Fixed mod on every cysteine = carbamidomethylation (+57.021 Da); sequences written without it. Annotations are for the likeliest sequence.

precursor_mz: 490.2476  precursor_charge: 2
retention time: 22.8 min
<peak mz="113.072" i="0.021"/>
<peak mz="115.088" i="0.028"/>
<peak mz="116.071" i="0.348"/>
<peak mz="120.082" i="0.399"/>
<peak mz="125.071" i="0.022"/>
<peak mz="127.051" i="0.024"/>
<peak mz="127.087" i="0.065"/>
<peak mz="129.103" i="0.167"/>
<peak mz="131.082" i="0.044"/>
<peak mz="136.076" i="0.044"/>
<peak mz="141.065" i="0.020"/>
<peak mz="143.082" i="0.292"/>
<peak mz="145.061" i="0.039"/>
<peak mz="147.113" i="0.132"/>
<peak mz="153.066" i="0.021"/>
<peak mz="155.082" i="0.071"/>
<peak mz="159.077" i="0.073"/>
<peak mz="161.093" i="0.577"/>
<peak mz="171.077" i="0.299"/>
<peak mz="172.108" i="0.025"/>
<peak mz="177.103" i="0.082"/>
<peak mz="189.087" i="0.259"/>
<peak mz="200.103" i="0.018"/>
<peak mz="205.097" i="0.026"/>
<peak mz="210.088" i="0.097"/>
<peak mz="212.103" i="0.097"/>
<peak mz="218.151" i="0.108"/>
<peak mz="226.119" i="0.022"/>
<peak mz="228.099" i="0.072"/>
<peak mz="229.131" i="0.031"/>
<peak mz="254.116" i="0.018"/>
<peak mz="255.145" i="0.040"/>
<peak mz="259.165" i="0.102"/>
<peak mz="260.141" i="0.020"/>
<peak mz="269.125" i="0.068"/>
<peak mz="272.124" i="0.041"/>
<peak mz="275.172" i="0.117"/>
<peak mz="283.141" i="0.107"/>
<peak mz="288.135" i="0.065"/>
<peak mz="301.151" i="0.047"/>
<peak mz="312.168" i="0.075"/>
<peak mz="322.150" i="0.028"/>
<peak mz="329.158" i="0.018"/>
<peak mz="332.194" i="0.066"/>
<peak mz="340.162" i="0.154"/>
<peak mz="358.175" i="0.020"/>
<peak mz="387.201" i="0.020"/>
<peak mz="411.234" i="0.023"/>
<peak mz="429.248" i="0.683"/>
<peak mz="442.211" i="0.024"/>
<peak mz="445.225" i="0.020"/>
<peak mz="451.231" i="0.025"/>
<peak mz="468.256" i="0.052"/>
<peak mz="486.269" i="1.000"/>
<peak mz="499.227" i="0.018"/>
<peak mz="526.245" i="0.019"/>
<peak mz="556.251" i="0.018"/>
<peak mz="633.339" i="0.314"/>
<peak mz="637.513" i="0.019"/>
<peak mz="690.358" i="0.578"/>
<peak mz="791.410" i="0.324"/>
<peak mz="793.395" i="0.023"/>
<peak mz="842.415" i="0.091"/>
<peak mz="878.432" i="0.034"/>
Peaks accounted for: 120.082 -> imm. F, 127.087 -> internal GP-CO, 129.103 -> y_1-H2O, 131.082 -> internal TG-CO, 141.065 -> internal TG-H2O, 147.113 -> y_1, 155.082 -> internal GP, 159.077 -> internal TG, 161.093 -> a_2, 171.077 -> b_2-H2O, 177.103 -> internal GF-CO, 189.087 -> b_2, 205.097 -> internal GF, 212.103 -> internal GPG, 218.151 -> y_2, 269.125 -> internal GPGG, 272.124 -> b_3-H2O, 275.172 -> y_3, 283.141 -> internal PGGA, 332.194 -> y_4, 387.201 -> y_9-H2O(2+), 429.248 -> y_5, 486.269 -> y_6, 633.339 -> y_7, 690.358 -> y_8, 791.410 -> y_9, 878.432 -> y_10
Putative peptide: TSTGFGPGGAK [very high, 99%]
Modified residues: none | Precursor mass error: +3.7 ppm | Intensity explained: 74% | Bond coverage: 10 of 10 | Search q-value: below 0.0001 | Protein: Deoxyribose-phosphate aldolase (deoC, A0AAE6IUU8) | Position in protein: 154-164 | Order taken from the database: none

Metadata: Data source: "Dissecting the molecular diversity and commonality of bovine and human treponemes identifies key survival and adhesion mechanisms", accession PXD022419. Recorded for this sample: material: cell pellet. The sample was digested using trypsin. Tandem mass spectra were obtained on Q Exactive.